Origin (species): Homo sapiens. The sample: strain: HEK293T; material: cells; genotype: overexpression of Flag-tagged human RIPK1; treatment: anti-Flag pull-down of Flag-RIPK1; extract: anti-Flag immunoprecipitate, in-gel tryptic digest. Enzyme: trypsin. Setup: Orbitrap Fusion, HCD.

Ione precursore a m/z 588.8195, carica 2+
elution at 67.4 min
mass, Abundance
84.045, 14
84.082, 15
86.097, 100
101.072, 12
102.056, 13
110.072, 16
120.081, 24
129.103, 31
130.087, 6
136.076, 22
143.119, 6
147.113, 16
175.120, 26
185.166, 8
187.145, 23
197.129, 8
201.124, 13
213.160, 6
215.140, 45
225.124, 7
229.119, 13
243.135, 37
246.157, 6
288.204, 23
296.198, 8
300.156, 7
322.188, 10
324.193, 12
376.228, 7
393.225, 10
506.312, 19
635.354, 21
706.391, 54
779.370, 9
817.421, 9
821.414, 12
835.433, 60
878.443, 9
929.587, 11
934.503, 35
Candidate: ELVEAELFAR
P(correct): 99%
PTMs: none | Molecular formula: C53H85N13O17 | Calculated mass: 1175.6186 Da | Error: +4.9 ppm | Cleavages seen: 8 of 9 | Organism: Homo sapiens
Interpreted peaks: 84.045 is immonium E-H2O | 86.097 is immonium L/I | 102.056 is a1 | 120.081 is immonium F | 175.120 is y1 | 185.166 is internal LV-CO | 201.124 is internal VE-CO | 213.160 is internal LV | 215.140 is a2 | 225.124 is b2-H2O | 229.119 is internal VE | 243.135 is b2 | 246.157 is y2 | 300.156 is internal VEA | 324.193 is b3-H2O | 393.225 is y3 | 506.312 is y4 | 635.354 is y5 | 706.391 is y6 | 817.421 is y7-H2O | 835.433 is y7 | 934.503 is y8